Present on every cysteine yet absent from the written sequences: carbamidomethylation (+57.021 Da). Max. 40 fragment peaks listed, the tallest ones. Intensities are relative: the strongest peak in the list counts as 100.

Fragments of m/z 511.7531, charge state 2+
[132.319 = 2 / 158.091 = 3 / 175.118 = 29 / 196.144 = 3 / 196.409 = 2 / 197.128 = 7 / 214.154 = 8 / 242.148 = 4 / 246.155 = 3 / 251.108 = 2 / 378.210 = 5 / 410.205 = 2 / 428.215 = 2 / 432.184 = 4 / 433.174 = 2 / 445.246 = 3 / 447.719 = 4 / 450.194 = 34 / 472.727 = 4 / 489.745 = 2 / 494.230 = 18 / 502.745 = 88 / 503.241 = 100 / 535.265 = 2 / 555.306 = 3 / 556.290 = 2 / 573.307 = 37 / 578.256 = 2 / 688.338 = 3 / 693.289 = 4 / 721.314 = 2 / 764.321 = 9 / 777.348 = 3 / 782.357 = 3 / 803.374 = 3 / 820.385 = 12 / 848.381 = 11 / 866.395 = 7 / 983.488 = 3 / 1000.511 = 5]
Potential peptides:
- QLADQAQAR plus a sodium ion in place of a proton (+21.982 Da), site not determined (prob. 90%)
Precursor neutral mass: 1021.492 Da
What each peak is:
175.118 → y1
246.155 → y2
445.246 → y4
573.307 → y5
447.719 → y8(2+)
242.148 → b2
450.194 → b4
578.256 → b5
777.348 → b7
848.381 → b8
158.091 → y1-NH3
428.215 → y4-NH3
556.290 → y5-NH3
693.289 → y6-NH3
764.321 → y7-NH3
432.184 → b4-H2O
433.174 → b4-NH3
214.154 → a2
820.385 → a8
502.745 → precursor-H2O(2+)
503.241 → precursor-NH3(2+)

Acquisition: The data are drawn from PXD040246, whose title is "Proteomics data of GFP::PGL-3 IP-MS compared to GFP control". The sample originates from Caenorhabditis elegans. Conditions of this sample: material: embryos; treatment: heat stress (26 °C); extract: GFP-Trap immunoprecipitation. Proteolysis: trypsin. Fragmentation: HCD; instrument: Orbitrap Exploris 480.